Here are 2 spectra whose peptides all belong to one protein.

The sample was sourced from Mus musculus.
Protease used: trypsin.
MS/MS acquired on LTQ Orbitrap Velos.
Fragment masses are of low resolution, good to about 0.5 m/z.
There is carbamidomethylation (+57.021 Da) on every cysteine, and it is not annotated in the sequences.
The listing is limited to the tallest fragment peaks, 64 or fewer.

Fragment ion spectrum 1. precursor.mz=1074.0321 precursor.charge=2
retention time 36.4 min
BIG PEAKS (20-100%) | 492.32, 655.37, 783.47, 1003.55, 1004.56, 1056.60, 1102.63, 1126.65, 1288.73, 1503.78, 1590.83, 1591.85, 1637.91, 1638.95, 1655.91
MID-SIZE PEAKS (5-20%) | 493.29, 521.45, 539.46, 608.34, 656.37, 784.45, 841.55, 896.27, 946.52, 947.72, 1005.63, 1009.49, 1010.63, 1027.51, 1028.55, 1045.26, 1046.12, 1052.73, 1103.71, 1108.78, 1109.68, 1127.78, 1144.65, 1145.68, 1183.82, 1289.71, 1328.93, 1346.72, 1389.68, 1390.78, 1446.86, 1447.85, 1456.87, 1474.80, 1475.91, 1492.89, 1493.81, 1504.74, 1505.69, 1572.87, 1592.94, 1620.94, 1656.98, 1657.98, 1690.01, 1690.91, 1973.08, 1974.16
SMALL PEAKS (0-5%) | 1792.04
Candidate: VGSITVSGGTWVGYQYPGYR - 0.99
Annotated peaks:
1003.55 → y8
492.32 → y4
1004.56 → y8 iso1
655.37 → y5
1590.83 → y14
1591.85 → y14 iso1
1102.63 → y9
1126.65 → b12-H2O
1655.91 → b16
1288.73 → y10
783.47 → y6
1503.78 → y13
1637.91 → b16-H2O
1638.95 → b16-H2O iso1
1656.98 → b16 iso1
1144.65 → b12
1504.74 → y13 iso1
1103.71 → y9 iso1
1289.71 → y10 iso1
946.52 → y7
1446.86 → y12
1492.89 → b15
493.29 → y4 iso1
1474.80 → b15-H2O
1127.78 → b12-H2O iso1
1389.68 → y11
1447.85 → y12 iso1
1690.01 → y15
947.72 → y7 iso1
656.37 → y5 iso1
841.55 → b10-H2O
539.46 → b6-H2O
1493.81 → b15 iso1
1145.68 → b12 iso1
1390.78 → y11 iso1
1572.87 → y14-H2O
1346.72 → b14-H2O
784.45 → y6 iso1
896.27 → y16^2
1690.91 → y15 iso1
1183.82 → b13-H2O
1792.04 → b18-H2O

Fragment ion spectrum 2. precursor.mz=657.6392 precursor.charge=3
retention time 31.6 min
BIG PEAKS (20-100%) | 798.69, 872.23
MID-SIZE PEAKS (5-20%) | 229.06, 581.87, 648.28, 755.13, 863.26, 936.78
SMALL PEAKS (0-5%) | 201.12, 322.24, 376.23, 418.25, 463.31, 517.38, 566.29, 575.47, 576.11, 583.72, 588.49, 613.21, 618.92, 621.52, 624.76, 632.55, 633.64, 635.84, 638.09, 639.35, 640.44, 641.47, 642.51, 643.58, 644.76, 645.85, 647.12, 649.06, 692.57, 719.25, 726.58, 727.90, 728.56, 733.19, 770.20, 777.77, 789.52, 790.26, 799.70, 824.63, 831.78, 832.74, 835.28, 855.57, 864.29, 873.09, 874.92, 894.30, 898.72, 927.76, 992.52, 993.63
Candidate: VEFSGECLNLGDRGFDR - 0.99
Annotated peaks:
872.23 → y15^2
798.69 → y14^2
581.87 → y10^2 or y15^3
755.13 → y13^2
229.06 → b2
936.78 → y16^2
726.58 → y12^2
201.12 → a2

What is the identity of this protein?
Beta-crystallin B1 (Crybb1, Q9WVJ5).

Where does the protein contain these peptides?
VEFSGECLNLGDRGFDR (72-88), VGSITVSGGTWVGYQYPGYR (181-200).

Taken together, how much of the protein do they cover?
In residues: 37 of 250, or 15%.